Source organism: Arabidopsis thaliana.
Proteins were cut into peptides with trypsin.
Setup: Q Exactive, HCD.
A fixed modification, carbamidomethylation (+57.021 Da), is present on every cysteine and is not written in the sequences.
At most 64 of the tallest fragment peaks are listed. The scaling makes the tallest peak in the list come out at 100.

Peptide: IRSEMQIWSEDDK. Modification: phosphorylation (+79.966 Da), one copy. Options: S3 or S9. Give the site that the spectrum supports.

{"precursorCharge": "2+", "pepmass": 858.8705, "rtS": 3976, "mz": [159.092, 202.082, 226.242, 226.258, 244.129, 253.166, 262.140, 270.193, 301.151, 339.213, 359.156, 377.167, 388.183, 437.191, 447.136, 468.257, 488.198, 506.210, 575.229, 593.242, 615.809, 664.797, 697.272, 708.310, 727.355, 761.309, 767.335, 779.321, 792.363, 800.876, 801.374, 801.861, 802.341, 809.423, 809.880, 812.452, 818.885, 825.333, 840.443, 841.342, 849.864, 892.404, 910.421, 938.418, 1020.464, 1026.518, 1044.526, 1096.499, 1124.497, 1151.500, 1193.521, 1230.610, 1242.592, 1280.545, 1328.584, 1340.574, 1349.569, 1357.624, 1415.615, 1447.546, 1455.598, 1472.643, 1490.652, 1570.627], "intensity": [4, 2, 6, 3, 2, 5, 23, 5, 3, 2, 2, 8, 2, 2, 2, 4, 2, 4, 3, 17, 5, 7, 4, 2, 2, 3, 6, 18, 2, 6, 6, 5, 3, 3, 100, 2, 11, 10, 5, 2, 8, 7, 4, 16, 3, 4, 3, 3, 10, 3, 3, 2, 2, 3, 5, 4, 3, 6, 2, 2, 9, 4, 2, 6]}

The evidence from y5 at 593.242, y6 at 779.321 and b7 at 938.418 fits S3 and not S9. The modification sits at S3, so the peptide is IRS(+79.97)EMQIWSEDDK.

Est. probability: 0.99
Fragment annotation: imm. W (159.092); y2-H2O (244.129); b2-NH3 (253.166); y2 (262.140); b2 (270.193); b3-H3PO4 (339.213); y3-H2O (359.156); y3 (377.167); b3 (437.191); internal SEDD (447.136); b4-H3PO4 (468.257); y4-H2O (488.198); y4 (506.210); y5-H2O (575.229); y5 (593.242); b5 (697.272); b6-H3PO4 (727.355); y6-H2O (761.309); y6 (779.321); p-H3PO4++ (809.880); b6 (825.333); b7-H3PO4 (840.443); p-H2O++ (849.864); y7 (892.404); a7 (910.421); b7 (938.418); y8 (1020.464); b8-H3PO4 (1026.518); a8 (1096.499); b8 (1124.497); y9 (1151.500); b9-H2O (1193.521); b10-H3PO4 (1242.592); y10 (1280.545); b10 (1340.574); y11-H3PO4 (1349.569); b11-H3PO4 (1357.624); y11 (1447.546); b11 (1455.598); b12-H3PO4 (1472.643); b12 (1570.627)